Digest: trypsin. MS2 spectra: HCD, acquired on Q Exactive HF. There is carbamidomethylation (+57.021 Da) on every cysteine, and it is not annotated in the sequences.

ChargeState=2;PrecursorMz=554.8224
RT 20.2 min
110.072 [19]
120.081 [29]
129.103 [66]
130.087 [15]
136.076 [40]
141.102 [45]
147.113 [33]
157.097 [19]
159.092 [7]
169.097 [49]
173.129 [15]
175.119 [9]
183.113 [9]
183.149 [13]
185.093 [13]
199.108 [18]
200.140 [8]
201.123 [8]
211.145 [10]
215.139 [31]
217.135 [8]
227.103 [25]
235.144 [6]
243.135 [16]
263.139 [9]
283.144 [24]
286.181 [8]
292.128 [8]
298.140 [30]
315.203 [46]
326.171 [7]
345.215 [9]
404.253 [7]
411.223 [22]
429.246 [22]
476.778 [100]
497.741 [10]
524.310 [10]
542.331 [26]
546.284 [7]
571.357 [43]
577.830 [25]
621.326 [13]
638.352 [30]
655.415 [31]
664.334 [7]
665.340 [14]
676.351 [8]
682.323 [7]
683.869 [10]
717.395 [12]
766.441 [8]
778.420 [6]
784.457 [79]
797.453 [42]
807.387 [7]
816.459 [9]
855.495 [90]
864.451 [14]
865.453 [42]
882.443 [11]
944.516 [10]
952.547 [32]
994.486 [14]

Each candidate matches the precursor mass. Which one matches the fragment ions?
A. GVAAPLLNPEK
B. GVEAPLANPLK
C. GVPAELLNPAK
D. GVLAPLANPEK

Best fit: C
Ion types: b and y; matched: 4 for A, 7 for B, 10 for C and 4 for D.

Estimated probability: 99%
Ion assignments: 129.10: a2+, 130.09: y1-NH3+, 141.10: internal PA-CO, 147.11: y1+, 157.10: b2+, 169.10: internal PA, 200.14: y2-H2O+, 201.12: y2-NH3+, 215.14: internal EL-CO, 243.14: internal EL, 298.14: internal PAE, 315.20: y3+, 411.22: internal PAEL, 429.25: y4+, 476.78: y9++, 524.31: internal PAELL, 542.33: y5+, 638.35: internal PAELLN, 655.42: y6+, 766.44: y7-H2O+, 784.46: y7+, 855.50: y8+, 944.52: b10-H2O+, 952.55: y9+